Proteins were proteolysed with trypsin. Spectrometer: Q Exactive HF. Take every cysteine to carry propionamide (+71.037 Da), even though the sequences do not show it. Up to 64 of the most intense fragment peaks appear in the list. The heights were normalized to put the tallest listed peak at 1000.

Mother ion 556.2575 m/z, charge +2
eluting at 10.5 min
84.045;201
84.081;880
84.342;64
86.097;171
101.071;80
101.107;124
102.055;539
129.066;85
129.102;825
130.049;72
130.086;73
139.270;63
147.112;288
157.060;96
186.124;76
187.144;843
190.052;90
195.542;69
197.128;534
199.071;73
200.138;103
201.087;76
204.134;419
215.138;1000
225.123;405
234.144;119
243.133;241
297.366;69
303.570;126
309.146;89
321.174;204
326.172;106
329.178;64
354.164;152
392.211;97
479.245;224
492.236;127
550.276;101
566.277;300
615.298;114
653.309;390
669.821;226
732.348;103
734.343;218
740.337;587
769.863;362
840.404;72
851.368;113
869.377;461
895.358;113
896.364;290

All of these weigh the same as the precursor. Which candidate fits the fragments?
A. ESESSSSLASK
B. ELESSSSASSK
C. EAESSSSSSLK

Answer B: ELESSSSASSK.

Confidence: 0.99
Assignments: 147.112 (y1) | 234.144 (y2) | 321.174 (y3) | 392.211 (y4) | 479.245 (y5) | 566.277 (y6) | 653.309 (y7) | 740.337 (y8) | 869.377 (y9) | 243.133 (b2) | 129.102 (y1-H2O) | 130.086 (y1-NH3) | 851.368 (y9-H2O) | 225.123 (b2-H2O) | 354.164 (b3-H2O) | 102.055 (a1) | 215.138 (a2) | 84.045 (Imm-E-H2O) | 84.081 (Imm-K-NH3) | 86.097 (Imm-L/I) | 101.107 (Imm-K)